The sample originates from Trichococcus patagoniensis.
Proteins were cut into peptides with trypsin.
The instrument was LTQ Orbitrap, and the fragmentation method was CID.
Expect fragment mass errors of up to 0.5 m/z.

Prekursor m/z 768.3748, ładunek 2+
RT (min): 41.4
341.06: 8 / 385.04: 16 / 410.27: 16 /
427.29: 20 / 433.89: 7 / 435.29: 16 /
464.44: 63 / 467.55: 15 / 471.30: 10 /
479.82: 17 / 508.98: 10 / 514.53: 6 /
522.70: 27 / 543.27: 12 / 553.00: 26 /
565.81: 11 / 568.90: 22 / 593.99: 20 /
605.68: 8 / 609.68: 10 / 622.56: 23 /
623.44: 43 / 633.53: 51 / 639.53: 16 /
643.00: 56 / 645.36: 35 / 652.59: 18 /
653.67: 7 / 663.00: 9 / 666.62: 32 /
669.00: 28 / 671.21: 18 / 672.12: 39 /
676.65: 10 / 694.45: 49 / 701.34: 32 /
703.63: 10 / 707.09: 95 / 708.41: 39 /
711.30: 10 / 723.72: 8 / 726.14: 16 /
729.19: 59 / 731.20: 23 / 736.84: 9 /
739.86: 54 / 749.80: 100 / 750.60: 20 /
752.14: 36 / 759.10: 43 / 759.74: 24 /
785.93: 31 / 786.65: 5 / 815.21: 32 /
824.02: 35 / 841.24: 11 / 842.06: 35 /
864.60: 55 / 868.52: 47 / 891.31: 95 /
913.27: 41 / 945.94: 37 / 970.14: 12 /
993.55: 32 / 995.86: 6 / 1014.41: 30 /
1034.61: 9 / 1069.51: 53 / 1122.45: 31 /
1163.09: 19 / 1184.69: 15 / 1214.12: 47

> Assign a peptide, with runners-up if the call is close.
SYYEEGIATSLFR
Certainty: 99%

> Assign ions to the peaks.
ion	m/z
y3	435.29
b4	543.27
y5	623.44
b5	672.12
y6	694.45
b6-H2O	711.30
b6	729.19
precursor-H2O^2	759.10
y8	864.60
b8	913.27
y9	993.55
b9	1014.41
y10	1122.45

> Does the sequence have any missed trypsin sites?
There are none.

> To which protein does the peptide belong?
Branched-chain amino acid aminotransferase (C8U37_12511, A0A2T5IAU0), residues 116 to 128.

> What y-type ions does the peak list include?
y3, y5, y6, y8, y9 and y10.

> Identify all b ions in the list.
b4, b5, b6, b8 and b9.